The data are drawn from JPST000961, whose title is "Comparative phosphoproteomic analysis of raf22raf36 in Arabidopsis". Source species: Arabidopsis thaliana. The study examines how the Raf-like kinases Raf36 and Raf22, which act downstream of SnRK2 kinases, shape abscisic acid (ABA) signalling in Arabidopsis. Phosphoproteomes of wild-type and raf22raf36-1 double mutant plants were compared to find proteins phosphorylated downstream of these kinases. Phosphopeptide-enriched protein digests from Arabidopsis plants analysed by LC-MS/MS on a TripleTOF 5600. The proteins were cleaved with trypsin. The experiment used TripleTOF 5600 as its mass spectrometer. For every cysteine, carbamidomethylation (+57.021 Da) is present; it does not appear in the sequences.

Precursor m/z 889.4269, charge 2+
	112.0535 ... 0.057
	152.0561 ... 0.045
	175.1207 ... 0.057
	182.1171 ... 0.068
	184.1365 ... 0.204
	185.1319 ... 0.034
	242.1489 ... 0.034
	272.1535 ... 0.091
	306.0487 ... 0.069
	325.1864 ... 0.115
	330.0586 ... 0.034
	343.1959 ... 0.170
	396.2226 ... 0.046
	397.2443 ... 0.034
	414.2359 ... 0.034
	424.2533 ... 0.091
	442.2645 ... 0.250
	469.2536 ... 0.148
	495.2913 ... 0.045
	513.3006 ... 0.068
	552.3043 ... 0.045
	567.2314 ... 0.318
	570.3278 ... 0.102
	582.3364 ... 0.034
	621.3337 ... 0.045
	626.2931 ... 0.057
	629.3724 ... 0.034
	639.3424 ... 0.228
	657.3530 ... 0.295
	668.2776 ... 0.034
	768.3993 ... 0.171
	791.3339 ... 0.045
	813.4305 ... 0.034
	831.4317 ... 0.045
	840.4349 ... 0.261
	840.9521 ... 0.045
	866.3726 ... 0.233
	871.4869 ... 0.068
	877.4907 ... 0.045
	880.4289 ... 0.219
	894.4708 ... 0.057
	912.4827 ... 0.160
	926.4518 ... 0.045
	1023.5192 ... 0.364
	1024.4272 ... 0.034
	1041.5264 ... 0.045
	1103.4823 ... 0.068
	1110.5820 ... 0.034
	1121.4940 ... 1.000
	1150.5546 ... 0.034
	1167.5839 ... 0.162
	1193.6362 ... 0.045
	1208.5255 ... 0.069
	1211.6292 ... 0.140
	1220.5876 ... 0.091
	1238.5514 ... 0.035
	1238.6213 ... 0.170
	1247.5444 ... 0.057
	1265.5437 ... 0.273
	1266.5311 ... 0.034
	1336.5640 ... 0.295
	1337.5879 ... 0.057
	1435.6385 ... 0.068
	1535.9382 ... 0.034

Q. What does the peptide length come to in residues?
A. Residue count: 19.

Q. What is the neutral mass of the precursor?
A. Applying (m/z − 1.00728) × 2 yields 1776.839 Da.

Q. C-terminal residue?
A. R, that is, arginine.

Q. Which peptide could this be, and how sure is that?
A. TVAAVAGSPGTPTTPGS[+79.9663]AR
Confidence: very high, 98%

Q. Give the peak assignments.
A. y1 175.1207 | y5 567.2314 | y6 668.2776 | y8 866.3726 | y10 1024.4272 | y11 1121.4940 | y12 1208.5255 | y13 1265.5437 | y14 1336.5640 | y15 1435.6385 | b4 343.1959 | b5 442.2645 | b6 513.3006 | b7 570.3278 | b8 657.3530 | b11 912.4827 | b13 1110.5820 | b14 1211.6292 | y5-H3PO4 469.2536 | y8-H3PO4 768.3993 | y10-H3PO4 926.4518 | y11-H3PO4 1023.5192 | y11-H2O 1103.4823 | y13-H3PO4 1167.5839 | y13-H2O 1247.5444 | y14-H3PO4 1238.6213 | b4-H2O 325.1864 | b5-H2O 424.2533 | b6-H2O 495.2913 | b7-H2O 552.3043 | b8-H2O 639.3424 | b11-H2O 894.4708 | b14-H2O 1193.6362 | p-H3PO4++ 840.4349 | p-H2O++ 880.4289 | int VAA 242.1489